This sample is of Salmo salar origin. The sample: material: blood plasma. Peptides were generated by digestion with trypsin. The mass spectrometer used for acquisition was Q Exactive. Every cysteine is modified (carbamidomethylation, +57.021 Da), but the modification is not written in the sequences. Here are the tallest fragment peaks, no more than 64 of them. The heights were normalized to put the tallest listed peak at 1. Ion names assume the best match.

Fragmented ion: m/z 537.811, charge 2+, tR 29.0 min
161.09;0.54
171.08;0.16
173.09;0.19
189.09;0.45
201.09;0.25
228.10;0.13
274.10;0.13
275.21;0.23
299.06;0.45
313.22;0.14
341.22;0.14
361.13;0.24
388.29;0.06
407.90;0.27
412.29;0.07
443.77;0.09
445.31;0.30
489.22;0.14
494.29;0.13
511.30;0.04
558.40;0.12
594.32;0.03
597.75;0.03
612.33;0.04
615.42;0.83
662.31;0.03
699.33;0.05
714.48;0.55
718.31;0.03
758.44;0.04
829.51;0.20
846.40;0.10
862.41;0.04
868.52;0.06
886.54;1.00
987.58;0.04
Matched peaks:
275.21  y2 +KK
388.29  y3 +L
445.31  y4 +G
558.40  y5 +L
615.42  y6 +G
714.48  y7 +V
829.51  y8 +D
886.54  y9 +G
443.77  y9^2
987.58  y10 +T
494.29  y10^2
189.09  b2 +ST
361.13  b4 +GD
868.52  y9-18
171.08  b2-18
228.10  b3-18
161.09  a2
274.10  int TGD
341.22  int GLGL
Best candidate: STGDVGLGLKK
Probability: 99%
Modified residues: none | Elemental formula: C46H83N13O16 | Intensity explained: 73% | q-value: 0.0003 | Taxon: Salmo salar | Measured neutral mass: 1073.607 Da